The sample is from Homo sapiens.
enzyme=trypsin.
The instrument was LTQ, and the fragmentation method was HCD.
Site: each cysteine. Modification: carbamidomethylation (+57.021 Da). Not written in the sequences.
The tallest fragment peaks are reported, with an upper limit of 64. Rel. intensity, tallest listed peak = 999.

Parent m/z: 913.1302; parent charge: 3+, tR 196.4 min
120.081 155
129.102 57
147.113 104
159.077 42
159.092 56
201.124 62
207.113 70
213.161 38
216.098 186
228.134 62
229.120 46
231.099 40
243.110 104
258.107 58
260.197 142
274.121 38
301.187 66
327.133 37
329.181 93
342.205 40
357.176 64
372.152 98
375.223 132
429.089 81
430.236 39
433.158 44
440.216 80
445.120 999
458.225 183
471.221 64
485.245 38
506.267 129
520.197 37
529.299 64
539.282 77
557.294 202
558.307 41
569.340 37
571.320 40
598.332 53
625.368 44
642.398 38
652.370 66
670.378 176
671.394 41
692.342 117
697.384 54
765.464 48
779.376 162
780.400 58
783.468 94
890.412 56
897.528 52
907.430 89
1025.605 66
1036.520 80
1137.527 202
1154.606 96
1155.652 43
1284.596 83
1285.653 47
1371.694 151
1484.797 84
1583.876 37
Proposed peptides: {"TGGLEVLLNQEVLSFTEQSWMDLK": 0.99}
Formula: C122H193N29O40S
Theoretical neutral mass: 2736.3680 Da
Mass error: +0.3 ppm
Backbone bonds with an ion: 17 of 23
Protein match: Sushi domain-containing protein 2 (SUSD2, Q9UGT4)
Residues: 524-547
Organism: Homo sapiens
Order taken from the database: T1-G2, N9-E11, V12-S14, T16-E17
Peak identities: 1137.527 (y9); 557.294 (b6); 216.098 (b3); 458.225 (b5); 670.378 (b7); 779.376 (y6); 120.081 (immonium F); 260.197 (y2); 375.223 (y3); 506.267 (y4); 692.342 (y5); 147.113 (y1); 243.110 (int. NQ); 372.152 (int. NQE); 1154.606 (b11); 783.468 (b8); 329.181 (b4); 907.430 (y7); 1284.596 (y10); 440.216 (b5-H2O); 539.282 (b6-H2O); 301.187 (a4); 652.370 (b7-H2O); 471.221 (int. NQEV); 529.299 (a6); 357.176 (int. QEV); 201.124 (int. LS); 228.134 (int. LN); 258.107 (int. QE); 129.102 (y1-H2O); 159.092 (immonium W); 890.412 (y7-NH3); 229.120 (int. EV); 159.077 (b2); 342.205 (int. LEV); 231.099 (int. TE); 213.161 (int. VL); 274.121 (int. SW)